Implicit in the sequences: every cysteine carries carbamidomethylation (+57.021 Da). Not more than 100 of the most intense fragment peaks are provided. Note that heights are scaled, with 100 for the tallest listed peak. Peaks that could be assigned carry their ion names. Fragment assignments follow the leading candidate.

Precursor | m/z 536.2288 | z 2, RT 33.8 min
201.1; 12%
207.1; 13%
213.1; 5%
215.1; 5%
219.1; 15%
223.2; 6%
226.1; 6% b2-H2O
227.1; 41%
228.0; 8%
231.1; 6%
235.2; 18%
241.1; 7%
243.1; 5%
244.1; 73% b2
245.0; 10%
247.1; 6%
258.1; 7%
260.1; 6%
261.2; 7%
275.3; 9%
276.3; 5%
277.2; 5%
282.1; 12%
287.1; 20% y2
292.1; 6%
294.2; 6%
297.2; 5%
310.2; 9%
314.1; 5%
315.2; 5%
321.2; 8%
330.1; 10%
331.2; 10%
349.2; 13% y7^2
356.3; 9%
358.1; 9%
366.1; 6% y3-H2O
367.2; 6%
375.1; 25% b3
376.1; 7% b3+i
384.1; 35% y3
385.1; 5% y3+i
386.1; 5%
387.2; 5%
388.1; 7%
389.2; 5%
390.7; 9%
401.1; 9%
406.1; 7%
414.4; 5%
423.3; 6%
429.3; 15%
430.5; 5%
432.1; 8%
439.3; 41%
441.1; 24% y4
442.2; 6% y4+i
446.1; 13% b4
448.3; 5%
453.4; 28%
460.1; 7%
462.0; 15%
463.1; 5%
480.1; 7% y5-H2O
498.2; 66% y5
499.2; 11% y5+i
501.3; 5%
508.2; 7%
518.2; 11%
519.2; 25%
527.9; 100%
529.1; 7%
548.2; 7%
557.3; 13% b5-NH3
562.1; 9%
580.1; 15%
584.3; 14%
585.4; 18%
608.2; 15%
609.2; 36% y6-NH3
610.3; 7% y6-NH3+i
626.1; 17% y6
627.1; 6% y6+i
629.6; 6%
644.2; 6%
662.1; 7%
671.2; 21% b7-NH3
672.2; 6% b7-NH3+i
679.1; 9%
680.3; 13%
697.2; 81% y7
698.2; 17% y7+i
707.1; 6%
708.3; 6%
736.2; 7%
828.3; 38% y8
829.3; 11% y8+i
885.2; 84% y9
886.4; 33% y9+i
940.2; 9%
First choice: WGMAQGGPHM (high, 99%)
Modifications: none
Precursor error: +0.4 ppm
Matched intensity: 46%
Backbone bonds with an ion: 8 of 9
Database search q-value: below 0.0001
From protein: Uncharacterized HTH-type transcriptional regulator YdzF (ydzF, O31494)
Protein positions: 100-109
Organism: Bacillus subtilis

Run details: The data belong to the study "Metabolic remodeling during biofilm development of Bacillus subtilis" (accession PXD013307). Origin (species): Bacillus subtilis subsp. subtilis NCIB 3610 = ATCC 6051 = DSM 10. Cleaved with trypsin. The fragments were produced by HCD. Fragments were measured at unit resolution, so match them within 0.5 m/z.